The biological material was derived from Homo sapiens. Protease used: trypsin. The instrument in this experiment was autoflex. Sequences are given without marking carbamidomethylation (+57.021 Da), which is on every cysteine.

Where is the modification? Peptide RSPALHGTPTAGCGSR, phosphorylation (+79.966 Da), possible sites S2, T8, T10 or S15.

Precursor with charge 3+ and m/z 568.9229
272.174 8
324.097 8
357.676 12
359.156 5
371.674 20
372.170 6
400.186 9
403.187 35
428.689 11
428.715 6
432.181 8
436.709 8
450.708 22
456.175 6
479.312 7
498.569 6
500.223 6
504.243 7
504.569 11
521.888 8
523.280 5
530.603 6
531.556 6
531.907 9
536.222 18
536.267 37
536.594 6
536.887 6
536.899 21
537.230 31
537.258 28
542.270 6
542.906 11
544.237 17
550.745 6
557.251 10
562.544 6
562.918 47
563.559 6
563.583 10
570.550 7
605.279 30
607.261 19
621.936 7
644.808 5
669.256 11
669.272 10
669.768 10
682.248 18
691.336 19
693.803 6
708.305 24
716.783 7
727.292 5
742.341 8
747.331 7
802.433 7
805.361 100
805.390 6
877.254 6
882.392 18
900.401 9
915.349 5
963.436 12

S2 accounts for b6++ at 371.674, y14++ at 691.336 and y10 at 963.436, which T8 cannot do. Fits S2, not T10: y8++ at 403.187, y7 at 708.305 and y8 at 805.361. y8++ at 403.187, b5 at 605.279 and y8 at 805.361: consistent with S2, not with S15. Site: S2. Peptide: RS(+79.97)PALHGTPTAGCGSR.

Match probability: 0.99
Assigned peaks: 371.674 b6++ | 400.186 b7++ | 403.187 y8++ | 450.708 b8++ | 536.222 y5 | 536.267 prec-H3PO4+++ | 550.745 y11++ | 562.918 prec-H2O+++ | 605.279 b5 | 607.261 y6 | 644.808 b13-H3PO4++ | 691.336 y14++ | 693.803 b13++ | 708.305 y7 | 742.341 b6 | 802.433 b8-H3PO4 | 805.361 y8 | 882.392 b8-H2O | 900.401 b8 | 963.436 y10